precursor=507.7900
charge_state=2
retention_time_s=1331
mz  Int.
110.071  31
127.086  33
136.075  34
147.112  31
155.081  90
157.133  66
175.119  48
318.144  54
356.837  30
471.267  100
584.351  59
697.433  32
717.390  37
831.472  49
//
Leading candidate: GPYLLPQAR, very strong
Modifications: none
Elemental formula: C47H75N13O12
Calculated mass: 1013.5658 Da
Matched intensity: 65%
Backbone bonds with an ion: 5 of 8
Precursor neutral mass: 1013.565 Da
Order not fixed by the main ion series: G1-P2, P6-A8
Peak labels:
  127.086 a2
  136.075 imm Y
  155.081 b2
  175.119 y1
  318.144 b3
  471.267 y4
  584.351 y5
  697.433 y6

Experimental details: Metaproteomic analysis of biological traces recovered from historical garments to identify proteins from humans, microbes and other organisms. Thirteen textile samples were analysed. The sample: material: biological traces on historical clothing; extract: SDS-PAGE single band, trypsin digest. Proteins were digested with trypsin. Analysis was carried out on Orbitrap Astral.